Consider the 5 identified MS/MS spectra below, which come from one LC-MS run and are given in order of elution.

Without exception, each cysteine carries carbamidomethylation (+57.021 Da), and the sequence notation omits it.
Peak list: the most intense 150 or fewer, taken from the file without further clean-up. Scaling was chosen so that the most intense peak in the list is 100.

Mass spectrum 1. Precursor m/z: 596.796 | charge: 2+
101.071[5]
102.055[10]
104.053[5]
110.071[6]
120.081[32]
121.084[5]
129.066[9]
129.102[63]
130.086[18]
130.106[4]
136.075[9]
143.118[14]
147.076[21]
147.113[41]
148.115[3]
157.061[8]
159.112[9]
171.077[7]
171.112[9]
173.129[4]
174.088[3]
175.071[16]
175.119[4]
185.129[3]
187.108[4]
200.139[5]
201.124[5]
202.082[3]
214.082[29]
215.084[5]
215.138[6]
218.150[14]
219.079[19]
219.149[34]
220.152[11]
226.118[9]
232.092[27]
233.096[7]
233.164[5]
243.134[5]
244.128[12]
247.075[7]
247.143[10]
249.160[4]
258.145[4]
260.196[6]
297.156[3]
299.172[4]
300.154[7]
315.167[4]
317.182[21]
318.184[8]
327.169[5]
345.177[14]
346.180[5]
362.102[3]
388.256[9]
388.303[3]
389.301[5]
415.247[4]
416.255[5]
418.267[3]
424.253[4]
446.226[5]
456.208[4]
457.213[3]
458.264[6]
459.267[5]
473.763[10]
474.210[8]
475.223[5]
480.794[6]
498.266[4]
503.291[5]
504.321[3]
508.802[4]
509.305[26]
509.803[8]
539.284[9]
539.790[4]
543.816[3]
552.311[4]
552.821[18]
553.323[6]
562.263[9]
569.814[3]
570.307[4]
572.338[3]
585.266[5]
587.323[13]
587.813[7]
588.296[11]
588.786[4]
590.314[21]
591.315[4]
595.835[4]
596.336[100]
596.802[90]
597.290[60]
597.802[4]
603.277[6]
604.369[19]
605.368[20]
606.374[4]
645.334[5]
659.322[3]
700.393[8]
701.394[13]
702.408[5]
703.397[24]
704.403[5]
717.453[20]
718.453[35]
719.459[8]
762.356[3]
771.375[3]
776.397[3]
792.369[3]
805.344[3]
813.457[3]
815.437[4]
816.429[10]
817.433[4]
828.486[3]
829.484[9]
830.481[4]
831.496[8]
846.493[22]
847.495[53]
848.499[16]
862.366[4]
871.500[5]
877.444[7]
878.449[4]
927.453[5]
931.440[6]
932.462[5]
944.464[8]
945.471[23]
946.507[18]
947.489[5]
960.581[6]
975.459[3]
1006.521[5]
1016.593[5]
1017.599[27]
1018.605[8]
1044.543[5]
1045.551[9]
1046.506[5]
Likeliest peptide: DMDKLSN[Deamidated]GLAK
Estimated probability: 98%
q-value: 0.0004 | Measured neutral mass: 1191.577 Da | Stretches of unproven order: S6-N7
Assigned peaks:
147.113: y1
218.150: y2
388.256: y4
590.314: y6
703.397: y7
831.496: y8
416.255: y8++
473.763: y9++
539.284: y10++
247.075: b2
362.102: b3
603.277: b5
805.344: b7
862.366: b8
129.102: y1-H2O
130.086: y1-NH3
200.139: y2-H2O
201.124: y2-NH3
585.266: b5-H2O
219.079: a2
104.053: immonium M
130.106: y1-H2O M+1
148.115: y1 M+1
539.790: y10++ M+1
591.315: y6 M+1
704.403: y7 M+1

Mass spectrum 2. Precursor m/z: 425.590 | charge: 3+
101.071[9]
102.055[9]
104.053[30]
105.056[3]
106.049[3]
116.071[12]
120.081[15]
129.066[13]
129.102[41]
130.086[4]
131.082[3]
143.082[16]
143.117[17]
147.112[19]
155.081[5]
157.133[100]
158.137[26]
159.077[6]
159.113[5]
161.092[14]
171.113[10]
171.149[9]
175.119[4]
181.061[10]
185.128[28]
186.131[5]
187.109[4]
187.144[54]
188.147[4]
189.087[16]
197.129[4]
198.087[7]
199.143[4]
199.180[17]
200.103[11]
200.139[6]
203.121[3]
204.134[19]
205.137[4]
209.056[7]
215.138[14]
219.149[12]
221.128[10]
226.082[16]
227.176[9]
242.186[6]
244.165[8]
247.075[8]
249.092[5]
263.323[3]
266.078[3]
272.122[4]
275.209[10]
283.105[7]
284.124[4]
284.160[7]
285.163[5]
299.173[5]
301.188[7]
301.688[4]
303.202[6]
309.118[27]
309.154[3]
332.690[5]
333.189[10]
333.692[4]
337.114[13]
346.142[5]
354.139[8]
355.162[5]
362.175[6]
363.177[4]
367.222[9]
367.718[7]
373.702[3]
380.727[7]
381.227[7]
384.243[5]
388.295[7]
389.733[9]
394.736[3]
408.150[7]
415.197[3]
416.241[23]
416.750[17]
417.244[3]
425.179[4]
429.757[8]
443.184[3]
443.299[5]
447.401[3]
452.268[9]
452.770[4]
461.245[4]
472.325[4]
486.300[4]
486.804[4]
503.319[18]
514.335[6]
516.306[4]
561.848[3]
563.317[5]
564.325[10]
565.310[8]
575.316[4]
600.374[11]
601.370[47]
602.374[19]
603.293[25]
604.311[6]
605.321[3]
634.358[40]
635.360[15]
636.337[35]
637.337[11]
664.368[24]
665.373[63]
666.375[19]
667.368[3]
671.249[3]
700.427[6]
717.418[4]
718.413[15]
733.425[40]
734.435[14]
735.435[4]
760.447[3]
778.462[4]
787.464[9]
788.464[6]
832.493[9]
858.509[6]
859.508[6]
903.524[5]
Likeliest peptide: STLLASVSAAKPK selected as M+2
Estimated probability: 90%
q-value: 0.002 | Measured neutral mass: 1273.748 Da (M+2 peak) | Stretches of unproven order: S1-T2, A10-K11
Assigned peaks:
147.112: y1
244.165: y2
443.299: y4
514.335: y5
601.370: y6
301.188: y6++
700.427: y7
787.464: y8
858.509: y9
429.757: y9++
189.087: b2
486.300: b5
129.102: y1-H2O
130.086: y1-NH3
284.160: b3-H2O
161.092: a2
301.688: y6++ M+1
602.374: y6 M+1
788.464: y8 M+1
859.508: y9 M+1

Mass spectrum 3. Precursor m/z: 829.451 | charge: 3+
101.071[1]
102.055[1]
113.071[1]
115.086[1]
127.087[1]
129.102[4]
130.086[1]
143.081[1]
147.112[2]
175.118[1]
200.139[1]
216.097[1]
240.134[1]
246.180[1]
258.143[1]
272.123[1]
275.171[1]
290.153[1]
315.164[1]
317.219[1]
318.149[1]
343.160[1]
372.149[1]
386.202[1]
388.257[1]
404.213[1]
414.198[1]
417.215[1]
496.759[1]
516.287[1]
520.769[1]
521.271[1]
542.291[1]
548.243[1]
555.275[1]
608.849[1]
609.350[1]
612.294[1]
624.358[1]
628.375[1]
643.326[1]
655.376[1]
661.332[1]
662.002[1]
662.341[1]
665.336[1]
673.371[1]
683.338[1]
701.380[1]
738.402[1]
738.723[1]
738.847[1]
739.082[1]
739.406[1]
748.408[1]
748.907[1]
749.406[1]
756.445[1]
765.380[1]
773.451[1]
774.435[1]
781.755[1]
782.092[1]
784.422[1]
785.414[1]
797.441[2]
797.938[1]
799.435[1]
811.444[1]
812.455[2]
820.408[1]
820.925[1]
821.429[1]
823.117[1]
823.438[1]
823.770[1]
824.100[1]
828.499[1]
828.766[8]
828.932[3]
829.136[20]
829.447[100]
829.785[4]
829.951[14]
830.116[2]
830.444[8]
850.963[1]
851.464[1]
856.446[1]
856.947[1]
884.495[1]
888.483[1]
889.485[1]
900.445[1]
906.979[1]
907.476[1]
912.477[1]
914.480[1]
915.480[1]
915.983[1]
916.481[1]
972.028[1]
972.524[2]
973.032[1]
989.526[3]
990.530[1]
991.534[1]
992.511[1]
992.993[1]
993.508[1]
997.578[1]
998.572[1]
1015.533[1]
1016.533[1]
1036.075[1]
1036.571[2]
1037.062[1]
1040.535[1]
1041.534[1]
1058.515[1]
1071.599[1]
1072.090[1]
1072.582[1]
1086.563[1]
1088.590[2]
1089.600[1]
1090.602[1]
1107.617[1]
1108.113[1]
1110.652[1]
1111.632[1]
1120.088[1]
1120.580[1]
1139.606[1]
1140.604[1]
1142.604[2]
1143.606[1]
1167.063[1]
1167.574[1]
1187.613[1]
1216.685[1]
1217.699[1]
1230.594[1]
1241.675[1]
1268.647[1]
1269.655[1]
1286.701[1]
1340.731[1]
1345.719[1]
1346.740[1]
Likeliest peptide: AAEAAKIEGAQVEKVTDTNGLAAVK selected as M+2
Estimated probability: 99%
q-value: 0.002 | Measured neutral mass: 2485.331 Da (M+2 peak) | Stretches of unproven order: G9-A10, N19-G20
Assigned peaks:
147.112: y1
246.180: y2
317.219: y3
388.257: y4
773.451: y8
888.483: y9
989.526: y10
1088.590: y11
1216.685: y12
608.849: y12++
1345.719: y13
673.371: y13++
850.963: y17++
915.480: y18++
972.028: y19++
1036.075: y20++
1071.599: y21++
143.081: b2
272.123: b3
343.160: b4
414.198: b5
542.291: b6
655.376: b7
784.422: b8
912.477: b10
1040.535: b11
520.769: b11++
1139.606: b12
1268.647: b13
748.408: b15++
856.446: b17++
906.979: b18++
992.511: b20++
1120.088: b23++
129.102: y1-H2O
130.086: y1-NH3
823.438: b9-H2O
739.406: b15-H2O++
115.086: a2
315.164: a4
386.202: a5
823.117: precursor-NH3+++
200.139: AK internal
216.097: TN internal
240.134: EK-H2O internal
258.143: EK internal
101.071: immonium Q
102.055: immonium E
521.271: b11++ M+1
609.350: y12++ M+1
748.907: b15++ M+1
749.406: b15++ M+2
851.464: y17++ M+1
856.947: b17++ M+1
889.485: y9 M+1
907.476: b18++ M+1
915.983: y18++ M+1
916.481: y18++ M+2
972.524: y19++ M+1
973.032: y19++ M+2
990.530: y10 M+1
991.534: y10 M+2
1036.571: y20++ M+1
1041.534: b11 M+1
1089.600: y11 M+1
1090.602: y11 M+2
1120.580: b23++ M+1
1140.604: b12 M+1
1269.655: b13 M+1

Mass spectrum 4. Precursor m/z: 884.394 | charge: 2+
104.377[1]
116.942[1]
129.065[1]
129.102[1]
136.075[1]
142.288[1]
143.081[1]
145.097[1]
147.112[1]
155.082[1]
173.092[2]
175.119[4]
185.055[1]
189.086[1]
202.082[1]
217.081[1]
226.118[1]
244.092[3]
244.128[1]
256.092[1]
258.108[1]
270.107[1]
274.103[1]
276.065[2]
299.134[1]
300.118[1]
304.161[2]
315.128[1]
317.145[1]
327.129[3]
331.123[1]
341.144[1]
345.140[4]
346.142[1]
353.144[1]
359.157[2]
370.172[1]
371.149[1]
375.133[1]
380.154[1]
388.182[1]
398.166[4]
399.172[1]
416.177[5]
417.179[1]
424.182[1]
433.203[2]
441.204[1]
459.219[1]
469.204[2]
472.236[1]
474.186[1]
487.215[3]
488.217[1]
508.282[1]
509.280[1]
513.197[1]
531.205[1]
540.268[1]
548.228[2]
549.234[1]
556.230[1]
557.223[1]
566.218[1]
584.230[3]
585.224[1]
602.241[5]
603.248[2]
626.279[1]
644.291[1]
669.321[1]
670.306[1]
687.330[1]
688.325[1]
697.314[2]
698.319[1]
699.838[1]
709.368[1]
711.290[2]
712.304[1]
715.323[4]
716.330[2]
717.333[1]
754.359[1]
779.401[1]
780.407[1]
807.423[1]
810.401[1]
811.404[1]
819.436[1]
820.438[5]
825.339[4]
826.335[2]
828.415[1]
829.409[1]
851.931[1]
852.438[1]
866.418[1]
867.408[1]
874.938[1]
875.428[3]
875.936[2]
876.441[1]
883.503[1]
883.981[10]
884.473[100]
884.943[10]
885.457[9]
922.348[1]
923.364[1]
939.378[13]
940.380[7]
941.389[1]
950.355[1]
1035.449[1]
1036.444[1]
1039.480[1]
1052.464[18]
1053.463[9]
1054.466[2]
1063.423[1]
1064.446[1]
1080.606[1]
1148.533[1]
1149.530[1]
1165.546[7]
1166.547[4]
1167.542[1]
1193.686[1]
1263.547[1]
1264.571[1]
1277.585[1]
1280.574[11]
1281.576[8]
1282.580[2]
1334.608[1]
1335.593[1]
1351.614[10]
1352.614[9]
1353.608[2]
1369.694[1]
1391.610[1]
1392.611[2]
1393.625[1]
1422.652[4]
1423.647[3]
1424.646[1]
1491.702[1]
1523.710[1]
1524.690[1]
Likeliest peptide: AGDTAADIINNYDEER selected as M+1
Estimated probability: 99%
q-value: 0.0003 | Measured neutral mass: 1766.773 Da (M+1 peak) | Stretches of unproven order: A1-G2
Assigned peaks:
175.119: y1
304.161: y2
433.203: y3
548.228: y4
711.290: y5
825.339: y6
939.378: y7
1052.464: y8
1165.546: y9
1280.574: y10
1351.614: y11
1422.652: y12
1523.710: y13
129.065: b2
244.092: b3
345.140: b4
416.177: b5
487.215: b6
602.241: b7
715.323: b8
828.415: b9
531.205: y4-NH3
922.348: y7-NH3
1035.449: y8-NH3
1148.533: y9-NH3
1263.547: y10-NH3
327.129: b4-H2O
398.166: b5-H2O
469.204: b6-H2O
584.230: b7-H2O
697.314: b8-H2O
810.401: b9-H2O
1039.480: b11-NH3
317.145: a4
388.182: a5
459.219: a6
687.330: a8
143.081: AA internal
145.097: TA-CO internal
155.082: TA-H2O internal
173.092: TA internal
189.086: DT-CO internal
217.081: DT internal
226.118: TAA-H2O internal
244.128: TAA internal
256.092: GDT-H2O internal
258.108: AAD internal
274.103: GDT internal
359.157: DTAA internal
136.075: immonium Y
346.142: b4 M+1
399.172: b5-H2O M+1
417.179: b5 M+1
488.217: b6 M+1
549.234: y4 M+1
603.248: b7 M+1
698.319: b8-H2O M+1
716.330: b8 M+1
717.333: b8 M+2
811.404: b9-H2O M+1
826.335: y6 M+1
940.380: y7 M+1
941.389: y7 M+2
1036.444: y8-NH3 M+1
1053.463: y8 M+1
1054.466: y8 M+2
1149.530: y9-NH3 M+1
1166.547: y9 M+1
1167.542: y9 M+2
1281.576: y10 M+1
1282.580: y10 M+2
1352.614: y11 M+1
1353.608: y11 M+2
1423.647: y12 M+1
1424.646: y12 M+2

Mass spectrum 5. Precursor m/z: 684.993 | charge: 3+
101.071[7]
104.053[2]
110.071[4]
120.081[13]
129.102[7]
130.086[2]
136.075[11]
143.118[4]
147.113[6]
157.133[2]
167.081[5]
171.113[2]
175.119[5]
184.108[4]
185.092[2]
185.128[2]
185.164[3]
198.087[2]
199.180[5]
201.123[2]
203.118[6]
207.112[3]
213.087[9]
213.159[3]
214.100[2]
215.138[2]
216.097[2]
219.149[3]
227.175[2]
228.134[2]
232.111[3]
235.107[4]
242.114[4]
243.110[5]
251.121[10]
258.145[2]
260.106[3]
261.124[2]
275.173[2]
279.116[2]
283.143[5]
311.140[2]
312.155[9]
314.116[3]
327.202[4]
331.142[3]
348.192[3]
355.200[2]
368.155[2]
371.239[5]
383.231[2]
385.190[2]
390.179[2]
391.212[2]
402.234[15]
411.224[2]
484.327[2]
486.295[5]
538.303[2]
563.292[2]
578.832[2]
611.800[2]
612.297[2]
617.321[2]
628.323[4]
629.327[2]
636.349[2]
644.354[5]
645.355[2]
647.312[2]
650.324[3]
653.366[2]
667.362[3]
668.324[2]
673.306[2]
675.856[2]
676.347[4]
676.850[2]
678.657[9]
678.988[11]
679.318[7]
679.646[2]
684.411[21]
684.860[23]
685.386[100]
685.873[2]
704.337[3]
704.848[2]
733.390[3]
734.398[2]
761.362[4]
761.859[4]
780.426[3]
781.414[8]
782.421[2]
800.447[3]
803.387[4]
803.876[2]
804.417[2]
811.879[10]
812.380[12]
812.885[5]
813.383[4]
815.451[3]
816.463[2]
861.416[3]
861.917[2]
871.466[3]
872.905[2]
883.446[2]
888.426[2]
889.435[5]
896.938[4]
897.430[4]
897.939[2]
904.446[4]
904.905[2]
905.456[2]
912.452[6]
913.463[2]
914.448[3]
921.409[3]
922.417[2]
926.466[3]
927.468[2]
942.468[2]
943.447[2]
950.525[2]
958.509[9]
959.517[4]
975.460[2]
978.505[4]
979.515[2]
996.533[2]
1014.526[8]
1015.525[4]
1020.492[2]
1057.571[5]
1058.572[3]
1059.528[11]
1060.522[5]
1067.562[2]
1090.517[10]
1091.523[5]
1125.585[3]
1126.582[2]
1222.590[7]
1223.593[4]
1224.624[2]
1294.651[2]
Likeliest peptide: QMAVTNNAYFMHCLPVR selected as M+1
Estimated probability: 99%
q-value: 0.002 | Measured neutral mass: 2051.957 Da (M+1 peak) | Stretches of unproven order: Q1-M2, P15-V16
Assigned peaks:
175.119: y1
371.239: y3
484.327: y4
644.354: y5
781.414: y6
391.212: y6++
912.452: y7
1059.528: y8
1222.590: y9
611.800: y9++
647.312: y10++
704.337: y11++
761.362: y12++
811.879: y13++
861.416: y14++
896.938: y15++
260.106: b2
331.142: b3
888.426: y15-NH3++
314.116: b3-NH3
812.380: b8-H2O
101.071: a1
232.111: a2
678.657: precursor-H2O+++
104.053: immonium M
110.071: immonium H
120.081: immonium F
136.075: immonium Y
612.297: y9++ M+1
645.355: y5 M+1
678.988: precursor-H2O+++ M+1
679.318: precursor-H2O+++ M+2
679.646: precursor-H2O+++ M+3
761.859: y12++ M+1
782.421: y6 M+1
813.383: b8-H2O M+1
861.917: y14++ M+1
913.463: y7 M+1
1060.522: y8 M+1
1223.593: y9 M+1

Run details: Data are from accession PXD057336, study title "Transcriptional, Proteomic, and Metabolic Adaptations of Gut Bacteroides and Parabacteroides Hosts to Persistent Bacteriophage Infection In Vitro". Proteins were digested with trypsin. Acquired on Orbitrap Exploris 480 with HCD.